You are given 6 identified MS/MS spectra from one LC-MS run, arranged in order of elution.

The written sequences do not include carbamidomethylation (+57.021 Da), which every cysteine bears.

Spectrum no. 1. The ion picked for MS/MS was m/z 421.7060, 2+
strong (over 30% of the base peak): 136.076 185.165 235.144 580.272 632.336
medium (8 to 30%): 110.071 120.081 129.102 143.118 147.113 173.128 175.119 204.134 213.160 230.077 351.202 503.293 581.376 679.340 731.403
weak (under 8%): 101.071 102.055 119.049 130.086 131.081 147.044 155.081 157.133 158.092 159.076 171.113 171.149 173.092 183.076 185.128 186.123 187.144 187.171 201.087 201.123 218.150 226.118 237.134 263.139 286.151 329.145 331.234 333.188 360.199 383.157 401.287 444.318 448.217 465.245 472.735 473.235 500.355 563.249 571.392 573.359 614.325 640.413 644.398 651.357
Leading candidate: YVDNFGK (confidence 99%)
Modifications: none; Calculated monoisotopic mass: 841.3970 Da; Explained intensity: 47%; Species: Escherichia coli
Peak annotations: y1 147.113, y2 204.134, y3 351.202, y4 465.245, y5 580.272, y6 679.340, b2 263.139, y1-H2O 129.102, y1-NH3 130.086, y2-H2O 186.123, y4-NH3 448.217, y5-NH3 563.249, a2 235.144, internal DN 230.077, internal VDN 329.145, imm. F 120.081, imm. Y 136.076

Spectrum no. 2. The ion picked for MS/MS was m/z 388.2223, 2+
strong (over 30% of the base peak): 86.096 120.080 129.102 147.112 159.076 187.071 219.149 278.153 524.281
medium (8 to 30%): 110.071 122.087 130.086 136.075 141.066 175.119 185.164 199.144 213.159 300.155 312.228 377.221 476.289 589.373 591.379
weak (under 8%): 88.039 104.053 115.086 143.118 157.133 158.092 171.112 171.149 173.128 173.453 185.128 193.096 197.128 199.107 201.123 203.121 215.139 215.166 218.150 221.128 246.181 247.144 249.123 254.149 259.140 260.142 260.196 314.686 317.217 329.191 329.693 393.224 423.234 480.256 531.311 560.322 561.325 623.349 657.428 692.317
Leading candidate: DALVVMK (confidence 99%)
Modifications: none; Calculated monoisotopic mass: 774.4310 Da; Explained intensity: 55%; Species: Escherichia coli
Peak annotations: y1 147.112, y2 278.153, y3 377.221, y4 476.289, y5 589.373, b2 187.071, b3 300.155, y1-H2O 129.102, y1-NH3 130.086, y2-H2O 260.142, a1 88.039, a2 159.076, internal AL-CO 157.133, internal VV-CO 171.149, internal AL 185.128, internal LV-CO 185.164, internal VV 199.144, internal LV 213.159, internal LVV 312.228, imm. L/I 86.096, imm. M 104.053

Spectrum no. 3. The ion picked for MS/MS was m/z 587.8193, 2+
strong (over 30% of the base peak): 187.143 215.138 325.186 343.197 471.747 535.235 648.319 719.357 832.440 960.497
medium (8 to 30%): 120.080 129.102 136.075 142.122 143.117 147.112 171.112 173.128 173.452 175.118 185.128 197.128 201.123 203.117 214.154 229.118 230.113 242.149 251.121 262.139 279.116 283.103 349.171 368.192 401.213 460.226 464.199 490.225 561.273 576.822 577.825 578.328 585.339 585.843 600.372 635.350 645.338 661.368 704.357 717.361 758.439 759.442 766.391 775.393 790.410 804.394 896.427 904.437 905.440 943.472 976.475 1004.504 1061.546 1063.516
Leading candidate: LTQIAIADSDK (confidence 99%)
Modifications: none; Calculated monoisotopic mass: 1173.6241 Da; Explained intensity: 52%; Species: Escherichia coli
Peak annotations: y1 147.112, y2 262.139, y3 349.171, y4 464.199, y5 535.235, y6 648.319, y7 719.357, y8 832.440, y9 960.497, y10 1061.546, b2 215.138, b3 343.197, y1-H2O 129.102, y9-NH3 943.472, y9-H2O^2 471.747, b2-H2O 197.128, b3-H2O 325.186, a2 187.143, internal IA 185.128, internal QI-CO 214.154, internal TQ 230.113, internal QI 242.149

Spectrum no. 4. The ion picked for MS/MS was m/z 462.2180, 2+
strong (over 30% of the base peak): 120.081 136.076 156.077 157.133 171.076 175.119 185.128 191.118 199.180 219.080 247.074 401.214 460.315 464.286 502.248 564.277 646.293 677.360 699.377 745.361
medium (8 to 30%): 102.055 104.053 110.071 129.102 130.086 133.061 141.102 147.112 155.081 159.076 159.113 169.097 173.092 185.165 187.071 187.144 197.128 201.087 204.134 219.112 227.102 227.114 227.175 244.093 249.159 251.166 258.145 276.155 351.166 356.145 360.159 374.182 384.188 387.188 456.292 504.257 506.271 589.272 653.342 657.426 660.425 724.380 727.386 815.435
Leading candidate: DMLYPER (confidence 90%)
Modifications: none; Calculated monoisotopic mass: 922.4219 Da; Explained intensity: 30%; Species: Escherichia coli
Peak annotations: y1 175.119, y3 401.214, y4 564.277, y5 677.360, b2 247.074, b3 360.159, y3-NH3 384.188, a2 219.080, imm. E 102.055, imm. M 104.053, imm. Y 136.076

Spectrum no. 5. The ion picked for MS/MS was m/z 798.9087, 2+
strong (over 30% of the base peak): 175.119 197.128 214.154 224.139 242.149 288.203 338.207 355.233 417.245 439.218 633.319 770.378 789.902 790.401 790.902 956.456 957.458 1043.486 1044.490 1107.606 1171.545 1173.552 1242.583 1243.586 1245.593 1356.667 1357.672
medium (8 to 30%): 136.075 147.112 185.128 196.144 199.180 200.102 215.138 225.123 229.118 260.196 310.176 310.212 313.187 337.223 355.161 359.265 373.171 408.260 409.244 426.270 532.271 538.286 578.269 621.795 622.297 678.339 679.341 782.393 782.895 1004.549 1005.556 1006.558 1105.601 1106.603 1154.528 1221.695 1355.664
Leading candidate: QLIAQSWHTDEIR (confidence 99%)
Modifications: none; Calculated monoisotopic mass: 1595.8056 Da; Explained intensity: 72%; Species: Escherichia coli
Peak annotations: y1 175.119, y2 288.203, y3 417.245, y4 532.271, y5 633.319, y6 770.378, y7 956.456, y8 1043.486, y9 1171.545, y10 1242.583, y10^2 621.795, y11 1355.664, y11^2 678.339, b2 242.149, b3 355.233, b4 426.270, y9-NH3 1154.528, b2-H2O 224.139, b2-NH3 225.123, b3-H2O 337.223, b3-NH3 338.207, b4-H2O 408.260, b4-NH3 409.244, a2 214.154, parent-H2O^2 789.902, parent-NH3^2 790.401, internal IA 185.128, internal AQ 200.102, internal IAQ 313.187, y10^2 13C 622.297, parent-NH3^2 13C 790.902, y7 13C 957.458, y8 13C 1044.490, y10 13C 1243.586, y11 13C 1356.667, y11 13C2 1357.672

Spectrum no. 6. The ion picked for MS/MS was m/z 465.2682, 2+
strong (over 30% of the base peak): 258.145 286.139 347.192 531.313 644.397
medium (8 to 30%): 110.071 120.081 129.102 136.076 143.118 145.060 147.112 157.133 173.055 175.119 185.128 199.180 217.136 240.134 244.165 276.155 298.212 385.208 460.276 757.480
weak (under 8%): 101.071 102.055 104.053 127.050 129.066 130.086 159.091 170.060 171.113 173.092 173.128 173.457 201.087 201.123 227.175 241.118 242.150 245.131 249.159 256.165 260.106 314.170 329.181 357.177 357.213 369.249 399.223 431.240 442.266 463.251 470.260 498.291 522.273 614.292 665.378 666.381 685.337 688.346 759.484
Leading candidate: DGLLAIAEK (confidence 99%)
Modifications: none; Calculated monoisotopic mass: 928.5229 Da; Explained intensity: 76%; Species: Escherichia coli
Peak annotations: y1 147.112, y2 276.155, y3 347.192, y4 460.276, y5 531.313, y6 644.397, y7 757.480, b2 173.055, b3 286.139, b4 399.223, b5 470.260, y1-H2O 129.102, y1-NH3 130.086, y3-H2O 329.181, y4-H2O 442.266, a2 145.060, a3 258.145, internal GL-CO 143.118, internal LA-CO 157.133, internal GL 171.113, internal AE-CO 173.092, internal LA 185.128, internal LL-CO 199.180, internal AE 201.087, internal LL 227.175, internal AIA 256.165, internal LLA 298.212, internal IAE 314.170, internal LAIA 369.249, internal AIAE 385.208, imm. E 102.055

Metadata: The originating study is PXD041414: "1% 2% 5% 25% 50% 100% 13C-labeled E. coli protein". Source species: Escherichia coli. Sample details: material: cells; medium: M9 minimal medium with glucose; extract: TCA-acetone protein extract, FASP tryptic digest; treatment: 13C-glucose labelling; dose: 5% 13C atom abundance. Digestion was done with trypsin. Spectra were recorded on Orbitrap Fusion using HCD fragmentation.